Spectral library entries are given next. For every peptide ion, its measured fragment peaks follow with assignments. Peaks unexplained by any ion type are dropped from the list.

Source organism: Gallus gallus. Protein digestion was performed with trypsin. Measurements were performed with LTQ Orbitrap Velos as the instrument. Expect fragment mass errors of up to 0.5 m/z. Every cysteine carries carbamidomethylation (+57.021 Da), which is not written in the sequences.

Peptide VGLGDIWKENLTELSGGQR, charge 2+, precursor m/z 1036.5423
417.44[6] y4
424.35[7] b5-H2O
442.33[5] b5
504.29[14] y5
617.40[26] y6
666.41[6] y12²⁺
741.53[11] b7
742.53[5] b7 iso1
746.52[19] y7
747.53[7] y7 iso1
759.54[7] y13²⁺
816.17[20] y14²⁺
847.53[48] y8
848.52[19] y8 iso1
869.60[8] b8
902.16[12] y16²⁺
958.41[11] y17²⁺
960.57[28] y9
986.94[11] y18²⁺
1057.66[5] y10-NH3
1074.57[62] y10
1075.58[25] y10 iso1
1112.76[9] b10
1185.69[22] y11-H2O
1203.62[100] y11
1204.68[49] y11 iso1
1225.70[16] b11
1226.72[8] b11 iso1
1313.79[6] y12-H2O
1326.76[5] b12
1331.72[71] y12
1332.76[43] y12 iso1
1455.92[9] b13
1500.85[5] y13-NH3
1517.82[59] y13
1518.85[34] y13 iso1
1630.97[8] y14
1631.92[8] y14 iso1
Estimated confidence: very strong

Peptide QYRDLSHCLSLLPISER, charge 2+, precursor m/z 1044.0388
448.40[17] b3
546.24[31] b4-NH3
563.29[27] b4
583.41[16] y5-H2O
584.37[38] y5-NH3
601.37[100] y5
602.36[22] y5 iso1
697.54[11] y6-NH3 or y12-H2O²⁺
714.55[20] y6
735.44[15] a6
827.60[17] y7
883.54[27] b7-NH3
898.64[16] y15²⁺
914.72[59] y8
1187.74[37] y10
1188.76[21] y10 iso1
1324.79[30] y11
1411.78[32] y12
1412.76[27] y12 iso1
1469.76[70] b12-NH3
1470.72[22] b12-NH3 iso1
1486.82[35] b12
1524.96[72] y13
1525.86[32] y13 iso1
1621.94[15] y14-H2O
1622.79[13] y14-H2O iso1
1639.94[40] y14
1641.03[20] y14 iso1
1895.05[16] b16-H2O
Estimated confidence: very strong

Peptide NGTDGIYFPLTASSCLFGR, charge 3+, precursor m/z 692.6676
232.20[100] y2
379.41[57] y3
380.45[17] y3 iso1
388.29[14] b4
492.43[39] y4
493.41[16] y4 iso1
541.32[24] b6-NH3
558.28[43] b6
617.04[22] b12-H2O²⁺
652.45[51] y5
653.51[17] y5 iso1
703.43[24] b7-H2O
721.51[35] b7
739.54[35] y6
826.54[67] y7
849.75[15] b16²⁺
850.54[44] b8-H2O
851.52[28] b8-H2O iso1
868.41[45] b8
869.48[24] b8 iso1
897.42[23] y8
923.15[36] b17²⁺
998.64[23] y9
1078.45[19] b10
Estimated confidence: very strong

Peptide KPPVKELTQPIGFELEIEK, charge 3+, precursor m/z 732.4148
226.25[12] b2
502.47[8] b9-H2O²⁺
588.28[36] y10²⁺
631.57[16] y5
679.64[8] b6
693.56[9] y12-H2O²⁺
760.57[15] y6
792.50[7] b7
830.58[6] b15-H2O²⁺
876.57[9] b8-NH3
878.57[8] y15-H2O²⁺
893.63[29] b8
907.55[31] y7
908.62[10] y7 iso1
964.59[100] y8
965.59[36] y8 iso1
985.88[31] y17²⁺
1021.66[41] b9
1022.72[25] b9 iso1
1034.47[29] y18²⁺
1077.71[9] y9
1174.76[50] y10
1175.74[34] y10 iso1
Estimated confidence: very strong

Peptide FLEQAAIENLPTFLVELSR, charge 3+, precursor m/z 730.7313
261.39[44] b2
262.26[100] y2
390.28[9] b3
501.37[20] b4-NH3
504.52[29] y4
603.49[52] y5
660.39[9] b6
773.50[43] b7
863.78[7] y7
999.64[8] b18-H2O²⁺ or b9-NH3
1016.68[22] b9
1043.75[16] y9-H2O
1061.62[29] y9
1129.71[10] b10
Estimated confidence: very strong